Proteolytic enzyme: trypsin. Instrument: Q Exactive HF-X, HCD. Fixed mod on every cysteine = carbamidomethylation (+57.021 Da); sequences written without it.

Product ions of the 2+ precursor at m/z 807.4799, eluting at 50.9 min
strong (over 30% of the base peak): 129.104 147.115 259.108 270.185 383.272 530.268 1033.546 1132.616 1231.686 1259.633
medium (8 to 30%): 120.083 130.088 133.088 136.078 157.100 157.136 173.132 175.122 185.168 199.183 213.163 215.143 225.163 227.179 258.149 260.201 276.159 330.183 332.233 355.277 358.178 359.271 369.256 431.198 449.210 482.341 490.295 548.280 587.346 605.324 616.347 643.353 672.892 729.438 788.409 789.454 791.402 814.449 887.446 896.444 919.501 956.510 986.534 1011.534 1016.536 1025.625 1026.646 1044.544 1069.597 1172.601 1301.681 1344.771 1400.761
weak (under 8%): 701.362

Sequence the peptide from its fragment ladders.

The 2+ precursor at m/z 807.4799 corresponds to a neutral mass of 1612.945 Da.

We read the y series from the C-terminus, starting from water plus a proton (19.018):
y1 147.115: +128.097 = K
y2 276.159: +129.044 = E
y4 490.295: +214.136 = tentatively L/I + T, order unknown
y5 605.324: +115.029 = D
y6 791.402: +186.078 = W
y7 919.501: +128.099 = K
y8 1033.546: +114.045 = N
y9 1132.616: +99.070 = V
y10 1231.686: +99.070 = V
y11 1344.771: +113.085 = L/I
Gap between the last y ion and the whole peptide (MH+): 269.18 = tentatively L/I + R, order unknown

b ladder, starting at 1.007 for a proton, read from the N-terminus:
b ion 157.100: +156.093 = tentatively R, or G + V, order unknown
b ion 270.185: +113.085 = L/I
b ion 383.272: +113.087 = L/I
b ion 482.341: +99.069 = V

These steps get as far as (156.093 Da)LLVVNKWD(214.136 Da)EK, leaving the gaps open. I and L are not distinguished.

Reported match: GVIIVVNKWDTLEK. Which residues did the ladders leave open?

Gap 156.093 -> GV (156.090)
Gap 214.136 -> TL (214.132)
The peptide's calculated mass is 1612.919 Da.

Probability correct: 0.99
Assignments:
129.104  a(2)+
130.088  y(1)-NH3+
147.115  y(1)+
157.100  b(2)+
185.168  int. VI-CO
199.183  int. II-CO
213.163  int. VI
215.143  int. TL
227.179  int. II
258.149  y(2)-H2O+
270.185  b(3)+
276.159  y(2)+
355.277  a(4)+
383.272  b(4)+
482.341  b(5)+
490.295  y(4)+
605.324  y(5)+
616.347  y(10)++
672.892  y(11)++
729.438  y(12)++
791.402  y(6)+
919.501  y(7)+
1033.546  y(8)+
1132.616  y(9)+
1231.686  y(10)+
1344.771  y(11)+